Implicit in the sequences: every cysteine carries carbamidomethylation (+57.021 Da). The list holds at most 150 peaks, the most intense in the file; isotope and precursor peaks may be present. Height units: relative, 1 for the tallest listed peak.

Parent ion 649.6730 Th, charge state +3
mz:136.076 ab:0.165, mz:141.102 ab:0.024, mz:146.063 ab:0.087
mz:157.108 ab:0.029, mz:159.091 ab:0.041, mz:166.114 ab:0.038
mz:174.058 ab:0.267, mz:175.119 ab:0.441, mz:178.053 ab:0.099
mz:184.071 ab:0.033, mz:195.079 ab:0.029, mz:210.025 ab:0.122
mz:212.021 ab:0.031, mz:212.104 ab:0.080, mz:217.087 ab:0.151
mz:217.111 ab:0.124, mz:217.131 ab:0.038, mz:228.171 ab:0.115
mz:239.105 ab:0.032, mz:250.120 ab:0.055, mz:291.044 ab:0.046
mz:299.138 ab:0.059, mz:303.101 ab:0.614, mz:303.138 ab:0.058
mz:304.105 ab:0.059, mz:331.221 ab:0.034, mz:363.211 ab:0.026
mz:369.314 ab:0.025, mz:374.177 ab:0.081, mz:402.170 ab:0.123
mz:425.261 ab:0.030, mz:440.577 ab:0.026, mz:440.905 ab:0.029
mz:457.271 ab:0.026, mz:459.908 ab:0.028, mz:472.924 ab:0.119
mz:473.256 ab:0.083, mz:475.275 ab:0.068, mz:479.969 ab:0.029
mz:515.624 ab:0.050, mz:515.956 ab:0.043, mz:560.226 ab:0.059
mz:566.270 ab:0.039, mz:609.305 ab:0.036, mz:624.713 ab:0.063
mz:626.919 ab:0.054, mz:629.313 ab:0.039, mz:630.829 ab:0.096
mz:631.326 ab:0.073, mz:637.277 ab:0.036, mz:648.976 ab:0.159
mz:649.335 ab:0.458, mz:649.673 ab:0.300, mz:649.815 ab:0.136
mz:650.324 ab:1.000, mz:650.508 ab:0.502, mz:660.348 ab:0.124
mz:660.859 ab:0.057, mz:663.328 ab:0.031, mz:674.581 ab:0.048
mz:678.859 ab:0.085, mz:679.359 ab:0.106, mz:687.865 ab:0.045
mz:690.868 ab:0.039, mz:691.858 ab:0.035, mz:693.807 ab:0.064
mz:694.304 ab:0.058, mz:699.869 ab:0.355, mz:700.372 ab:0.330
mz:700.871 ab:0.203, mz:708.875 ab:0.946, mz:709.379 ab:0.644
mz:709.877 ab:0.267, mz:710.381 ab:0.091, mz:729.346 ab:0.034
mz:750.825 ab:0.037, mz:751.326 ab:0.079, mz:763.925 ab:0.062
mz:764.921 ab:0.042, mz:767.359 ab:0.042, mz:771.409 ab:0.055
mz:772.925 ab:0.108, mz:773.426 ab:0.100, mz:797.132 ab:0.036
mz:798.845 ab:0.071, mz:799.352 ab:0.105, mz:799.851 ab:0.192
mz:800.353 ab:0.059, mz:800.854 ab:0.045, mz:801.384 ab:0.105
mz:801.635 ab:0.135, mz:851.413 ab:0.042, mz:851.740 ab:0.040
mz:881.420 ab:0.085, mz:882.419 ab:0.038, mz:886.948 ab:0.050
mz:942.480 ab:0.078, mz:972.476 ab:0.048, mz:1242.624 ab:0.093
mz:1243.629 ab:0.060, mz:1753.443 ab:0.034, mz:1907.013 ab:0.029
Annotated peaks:
157.108  y(1)-H2O
166.114  y(2)(2+)
175.119  y(1)
331.221  y(2)
475.275  y(4)
630.829  b(11)(2+)
631.326  b(11)(2+) isotope
649.673  parent(3+)
660.348  y(12)(2+)
679.359  b(12)(2+)
699.869  y(13)-H2O(2+)
700.372  y(13)-H2O(2+) isotope
700.871  y(13)-H2O(2+) 2nd isotope
708.875  y(13)(2+)
709.379  y(13)(2+) isotope
709.877  y(13)(2+) 2nd isotope
710.381  y(13)(2+) 3rd isotope
763.925  y(14)-H2O(2+)
772.925  y(14)(2+)
773.426  y(14)(2+) isotope
886.948  b(16)(2+)
Plausible peptides: {"[+43.0058]-MEVKPPPGRPQPDSGRR": 0.65}
Measured neutral mass: 1945.997 Da

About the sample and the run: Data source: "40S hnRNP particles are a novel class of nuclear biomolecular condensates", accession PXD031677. The sample was obtained from Homo sapiens. Digestion was done with trypsin.